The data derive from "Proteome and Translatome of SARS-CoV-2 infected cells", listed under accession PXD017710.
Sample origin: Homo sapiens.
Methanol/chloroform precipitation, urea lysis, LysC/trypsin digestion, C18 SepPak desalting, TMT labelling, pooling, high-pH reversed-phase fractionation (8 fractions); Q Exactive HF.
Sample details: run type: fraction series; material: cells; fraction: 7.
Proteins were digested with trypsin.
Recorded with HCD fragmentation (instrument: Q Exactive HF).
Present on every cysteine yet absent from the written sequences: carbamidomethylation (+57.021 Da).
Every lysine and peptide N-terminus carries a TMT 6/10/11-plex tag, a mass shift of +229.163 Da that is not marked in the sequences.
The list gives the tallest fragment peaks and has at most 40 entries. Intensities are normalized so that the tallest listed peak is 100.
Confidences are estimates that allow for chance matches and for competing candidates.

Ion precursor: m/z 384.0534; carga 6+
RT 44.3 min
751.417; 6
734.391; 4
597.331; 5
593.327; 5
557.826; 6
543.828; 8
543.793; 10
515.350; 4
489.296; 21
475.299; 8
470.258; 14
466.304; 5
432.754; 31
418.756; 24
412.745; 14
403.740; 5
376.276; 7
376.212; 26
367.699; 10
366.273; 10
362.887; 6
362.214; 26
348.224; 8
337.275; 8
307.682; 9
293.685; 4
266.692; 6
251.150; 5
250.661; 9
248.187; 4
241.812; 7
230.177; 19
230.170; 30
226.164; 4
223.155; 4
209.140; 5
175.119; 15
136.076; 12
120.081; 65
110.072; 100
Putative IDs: {"NRNHLLHVFDEYKR": "99%"}
Modifications: only the fixed ones
Theoretical neutral mass: 2298.2751 Da
Mass error: +0.7 ppm
Intensity explained: 74%
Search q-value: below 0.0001
Taxon: Homo sapiens
Measured neutral mass: 2298.277 Da
Identified fragments:
110.072,imm(H)
120.081,imm(F)
136.076,imm(Y)
175.119,y1
223.155,internal-HL-28
230.170,intact tag
250.661,b2(2+)
251.150,internal-HL
266.692,y2(2+)
307.682,b3(2+)
348.224,y3(2+)
367.699,b4-17(2+)
376.212,b4(2+)
403.740,y4-18(2+)
412.745,y4(2+)
432.754,b5(2+)
470.258,y5(2+)
489.296,b6(2+)
515.350,y2-17
543.793,y6(2+)
557.826,b7(2+)
593.327,y7(2+)
597.331,b3-17
734.391,b4-17
751.417,b4